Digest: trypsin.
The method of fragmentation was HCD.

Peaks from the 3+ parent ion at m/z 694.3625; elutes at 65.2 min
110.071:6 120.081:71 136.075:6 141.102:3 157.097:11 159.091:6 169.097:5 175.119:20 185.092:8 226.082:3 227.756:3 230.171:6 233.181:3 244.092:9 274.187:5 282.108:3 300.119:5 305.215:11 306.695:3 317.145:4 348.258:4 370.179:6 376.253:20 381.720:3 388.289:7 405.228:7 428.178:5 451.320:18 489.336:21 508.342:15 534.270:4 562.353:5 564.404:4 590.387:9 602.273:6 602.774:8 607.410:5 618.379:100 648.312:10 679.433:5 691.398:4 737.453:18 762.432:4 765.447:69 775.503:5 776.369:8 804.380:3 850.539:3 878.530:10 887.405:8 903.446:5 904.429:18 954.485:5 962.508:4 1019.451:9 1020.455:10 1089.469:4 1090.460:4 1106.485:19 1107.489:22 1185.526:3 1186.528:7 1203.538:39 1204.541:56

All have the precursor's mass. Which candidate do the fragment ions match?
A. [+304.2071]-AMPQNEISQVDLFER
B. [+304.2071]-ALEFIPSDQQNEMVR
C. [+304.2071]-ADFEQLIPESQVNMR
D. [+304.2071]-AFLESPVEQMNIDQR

Answer: B ([+304.2071]-ALEFIPSDQQNEMVR).

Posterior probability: 0.99
Fragment annotation: 618.379 -> b3; 120.081 -> imm. F; 765.447 -> b4; 1204.541 -> y10 isotope; 1203.538 -> y10; 1107.489 -> y9 isotope; 489.336 -> b2; 376.253 -> b1; 175.119 -> y1; 1106.485 -> y9; 904.429 -> y7; 737.453 -> a4; 157.097 -> int(PS-CO); 305.215 -> tag ion; 648.312 -> y5; 878.530 -> b5; 1020.455 -> y8 isotope; 244.092 -> int(DQ); 590.387 -> a3; 1019.451 -> y8; 776.369 -> y6; 185.092 -> int(PS); 887.405 -> y7-NH3; 602.774 -> y10^2 isotope; 405.228 -> y3; 1186.528 -> y10-NH3; 602.273 -> y10^2; 300.119 -> int(PSD); 274.187 -> y2; 428.178 -> int(PSDQ); 348.258 -> a1; 534.270 -> y4; 1089.469 -> y9-NH3; 850.539 -> a5; 1185.526 -> y10-H2O; 282.108 -> int(PSD-H2O)